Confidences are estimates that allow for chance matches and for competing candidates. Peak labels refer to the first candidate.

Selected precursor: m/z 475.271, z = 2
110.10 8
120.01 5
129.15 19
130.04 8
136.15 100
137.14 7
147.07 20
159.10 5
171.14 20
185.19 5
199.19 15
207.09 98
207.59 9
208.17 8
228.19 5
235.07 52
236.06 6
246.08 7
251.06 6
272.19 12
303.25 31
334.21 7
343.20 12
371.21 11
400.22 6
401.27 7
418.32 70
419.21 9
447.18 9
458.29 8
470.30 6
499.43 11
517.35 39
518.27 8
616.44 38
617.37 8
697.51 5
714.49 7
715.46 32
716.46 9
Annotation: y1-H2O 129.15, immonium Y 136.15, y1 147.07, a2 207.09, y2-H2O 228.19, b2 235.07, y2 246.08, y3 303.25, b3 334.21, y4-H2O 400.22, y4-NH3 401.27, y4 418.32, y4 M+1 419.21, y5 517.35, y5 M+1 518.27, y6 616.44, y6 M+1 617.37, y7-H2O 697.51, y7 715.46, y7 M+1 716.46
Possible peptides:
1) AYVVVN(deam)GVK: high
Matched intensity: 76% | Source protein: Low-CO2 inducible protein LCIC (LciC, Q75NZ1) | Protein positions: 319-327 | Neutral mass: 948.527 Da | Stretches of unproven order: A1-Y2

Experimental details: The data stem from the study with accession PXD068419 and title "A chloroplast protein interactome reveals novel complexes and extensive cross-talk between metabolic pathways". The sample derives from Chlamydomonas reinhardtii. Conditions of this sample: material: cells; genotype: expressing Venus-3xFLAG-tagged chloroplast protein; treatment: anti-FLAG affinity purification; medium: TP medium, air bubbling, 150 umol photons m-2 s-1 light; extract: FLAG pull-down eluate, in-gel tryptic digest. Proteolytic enzyme: trypsin. The instrument in this experiment was Orbitrap Fusion Lumos. MS2 resolution: low (0.5 m/z tolerance).